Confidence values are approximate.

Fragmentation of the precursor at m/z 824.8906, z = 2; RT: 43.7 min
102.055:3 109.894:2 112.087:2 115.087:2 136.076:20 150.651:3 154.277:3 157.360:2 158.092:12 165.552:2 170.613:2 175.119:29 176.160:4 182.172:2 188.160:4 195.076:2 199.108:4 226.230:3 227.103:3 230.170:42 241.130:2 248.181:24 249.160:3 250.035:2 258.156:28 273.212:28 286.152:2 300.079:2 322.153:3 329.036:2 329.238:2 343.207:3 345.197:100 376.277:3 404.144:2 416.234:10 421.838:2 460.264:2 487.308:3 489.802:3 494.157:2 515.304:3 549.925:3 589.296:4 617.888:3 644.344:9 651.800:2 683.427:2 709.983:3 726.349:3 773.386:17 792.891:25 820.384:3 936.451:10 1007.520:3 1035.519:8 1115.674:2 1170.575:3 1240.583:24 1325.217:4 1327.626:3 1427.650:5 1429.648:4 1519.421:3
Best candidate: (tmt)-N(deam)AVEEYVYEM(ox)R - confident
Chemical formula: C69[13C]4H110N15[15N]O25S
Backbone bonds with an ion: 9 of 10
Protein match: Heat shock 70 kDa protein 4 (Hspa4, Q61316)
Location: 620-630
Species: Mus musculus
Neutral mass: 1647.767 Da
Residues whose order the peaks leave open: Y8-E9
Peak annotations: y1 = 175.12, y2 = 322.15, b1 = 345.20, b2 = 416.23, b3 = 515.30, b4 = 644.34, b5 = 773.39, b6 = 936.45, b7 = 1035.52, b9 = 1327.63, y1-NH3 = 158.09, y2-CH4SO = 258.16, y10-CH4SO = 1240.58, a3 = 487.31, a7 = 1007.52, parent-CH4SO²⁺ = 792.89, imm(E) = 102.06, imm(R-NH3) = 112.09, imm(Y) = 136.08, tag ion = 230.17

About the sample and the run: Sampled organism(s): Mus musculus. The sample: strain: C57BL/6 background; material: tibialis anterior muscle; health: mixed: healthy and Duchenne muscular dystrophy models; time: 16 weeks of age; multiplexed genotypes: wild type, mdx, mdx52 (3 mice each); fraction: IEF fraction 06. Peptides were produced with trypsin as the protease. Fragmentation was carried out by HCD, with Q Exactive as the instrument.